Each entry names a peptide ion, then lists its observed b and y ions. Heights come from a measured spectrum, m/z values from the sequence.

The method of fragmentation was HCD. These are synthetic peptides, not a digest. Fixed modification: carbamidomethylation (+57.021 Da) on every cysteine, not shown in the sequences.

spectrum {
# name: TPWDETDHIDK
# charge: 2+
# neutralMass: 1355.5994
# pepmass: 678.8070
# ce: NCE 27
m/z (Th)	I(rel)	Annotation
147.113	9	y1
199.108	20	b2
262.140	26	y2
375.224	8	y3
385.187	9	b3
491.699	8	b8²⁺
500.214	9	b4
512.283	19	y4
548.241	2	b9²⁺
579.757	40	y9²⁺
605.754	15	b10²⁺
627.310	5	y5
628.283	100	y10²⁺
629.257	4	b5
728.357	13	y6
845.331	9	b7
972.427	41	y8
982.390	8	b8
1095.474	8	b9
1158.506	41	y9
1210.501	4	b10
1255.559	3	y10
}

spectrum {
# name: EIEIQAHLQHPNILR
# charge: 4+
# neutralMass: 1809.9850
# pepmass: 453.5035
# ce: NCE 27
m/z (Th)	I(rel)	Annotation
175.119	9	y1
243.134	17	b2
288.203	13	y2
306.695	100	y5²⁺
375.224	17	y6²⁺
376.553	19	y9³⁺
400.232	26	y10³⁺
401.287	15	y3
442.918	23	y11³⁺
480.613	62	y12³⁺
495.796	21	y8²⁺
515.330	21	y4
523.627	57	y13³⁺
564.325	51	y9²⁺
599.844	57	y10²⁺
612.383	70	y5
663.873	28	y11²⁺
749.442	15	y6
877.500	11	y7
}

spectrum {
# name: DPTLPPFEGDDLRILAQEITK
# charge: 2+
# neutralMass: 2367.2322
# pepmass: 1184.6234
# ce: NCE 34
m/z (Th)	I(rel)	Annotation
147.113	3	y1
213.087	8	b2
248.160	12	y2
314.135	45	b3
361.245	5	y3
427.219	7	b4
689.383	4	y6
874.465	3	y15²⁺
922.991	13	y16²⁺
971.518	100	y17²⁺
1028.060	4	y18²⁺
1127.110	11	y20²⁺
1299.763	6	y11
1471.812	7	y13
1600.854	3	y14
1747.922	4	y15
1844.975	10	y16
1942.028	28	y17
}

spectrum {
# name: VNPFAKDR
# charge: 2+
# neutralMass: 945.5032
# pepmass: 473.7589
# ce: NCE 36
m/z (Th)	I(rel)	Annotation
175.119	36	y1
214.119	22	b2
290.146	7	y2
318.677	12	y5²⁺
367.203	48	y6²⁺
418.241	10	y3
424.225	4	y7²⁺
489.278	58	y4
636.346	66	y5
733.399	100	y6
847.442	4	y7
}